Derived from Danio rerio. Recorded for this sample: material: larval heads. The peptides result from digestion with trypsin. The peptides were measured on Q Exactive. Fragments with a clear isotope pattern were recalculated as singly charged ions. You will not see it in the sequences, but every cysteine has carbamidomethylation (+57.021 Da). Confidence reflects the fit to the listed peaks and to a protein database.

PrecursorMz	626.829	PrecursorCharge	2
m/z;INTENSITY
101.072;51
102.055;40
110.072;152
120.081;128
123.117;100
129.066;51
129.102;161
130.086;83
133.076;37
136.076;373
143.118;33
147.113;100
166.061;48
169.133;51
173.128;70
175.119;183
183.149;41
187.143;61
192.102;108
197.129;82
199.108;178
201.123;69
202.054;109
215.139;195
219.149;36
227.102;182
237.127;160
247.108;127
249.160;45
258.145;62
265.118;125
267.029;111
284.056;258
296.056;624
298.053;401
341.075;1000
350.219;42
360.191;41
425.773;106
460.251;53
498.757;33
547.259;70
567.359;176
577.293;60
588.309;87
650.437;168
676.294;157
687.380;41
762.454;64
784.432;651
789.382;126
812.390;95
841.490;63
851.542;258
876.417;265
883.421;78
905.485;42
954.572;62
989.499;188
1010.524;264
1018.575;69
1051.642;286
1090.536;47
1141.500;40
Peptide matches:
1. EIPEPVQAVDR (high)
Calculated mass: 1251.6459 Da
Matched intensity: 17%
Bond coverage: 6 of 10
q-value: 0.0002
Protein match: Titin isoform X1 (ttn.1, A0AC58GHJ4)
Species: Danio rerio
Annotated peaks:
101.072,immonium Q
102.055,a1+
175.119,y1+
215.139,a2+
460.251,y4+
588.309,y5+
687.380,y6+
784.432,y7+
1010.524,y9+